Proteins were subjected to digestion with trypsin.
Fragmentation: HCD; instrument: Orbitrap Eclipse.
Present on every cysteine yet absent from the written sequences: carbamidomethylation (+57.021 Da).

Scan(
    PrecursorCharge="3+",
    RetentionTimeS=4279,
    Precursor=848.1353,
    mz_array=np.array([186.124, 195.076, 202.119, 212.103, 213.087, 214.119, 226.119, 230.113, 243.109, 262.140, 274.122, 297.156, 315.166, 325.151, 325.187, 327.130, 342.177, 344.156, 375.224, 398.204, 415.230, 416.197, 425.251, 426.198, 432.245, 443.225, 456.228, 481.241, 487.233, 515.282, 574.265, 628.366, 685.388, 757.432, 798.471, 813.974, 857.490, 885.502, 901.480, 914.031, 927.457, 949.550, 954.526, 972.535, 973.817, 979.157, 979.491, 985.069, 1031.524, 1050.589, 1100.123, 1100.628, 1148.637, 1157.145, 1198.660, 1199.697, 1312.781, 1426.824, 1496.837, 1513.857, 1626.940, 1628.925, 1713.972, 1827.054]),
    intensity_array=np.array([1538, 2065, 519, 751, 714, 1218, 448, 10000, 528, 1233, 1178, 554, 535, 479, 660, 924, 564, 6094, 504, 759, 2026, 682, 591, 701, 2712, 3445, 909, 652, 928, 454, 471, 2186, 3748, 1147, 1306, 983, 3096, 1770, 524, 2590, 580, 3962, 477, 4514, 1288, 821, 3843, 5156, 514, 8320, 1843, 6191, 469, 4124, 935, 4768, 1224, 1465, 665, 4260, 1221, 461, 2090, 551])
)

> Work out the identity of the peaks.
186.124 → NV-CO internal
202.119 → a2
212.103 → b2-H2O
213.087 → b2-NH3
214.119 → NV internal
230.113 → b2
243.109 → QN internal
262.140 → y2
274.122 → MAA internal
297.156 → ISN-H2O internal
315.166 → ISN internal
327.130 → b3-NH3
342.177 → QNV internal
344.156 → b3
375.224 → y3
415.230 → a4
416.197 → NVMA internal
426.198 → b4-NH3
432.245 → y4
443.225 → b4
574.265 → b5
628.366 → y6
685.388 → y7
757.432 → y15^2+
798.471 → y8
813.974 → y16^2+
857.490 → y17^2+
885.502 → y9
914.031 → y18^2+
949.550 → y19^2+
954.526 → y10-H2O
972.535 → y10
985.069 → y20^2+
1050.589 → y21^2+
1100.123 → y22^2+
1100.628 → y11
1148.637 → y23-NH3^2+
1157.145 → y23^2+
1199.697 → y12
1312.781 → y13
1426.824 → y14
1496.837 → y15-NH3
1513.857 → y15
1626.940 → y16
1713.972 → y17
1827.054 → y18

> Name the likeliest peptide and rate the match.
TQNVMAALSISNIVKSSLGPVGLDK
Estimated probability: 99%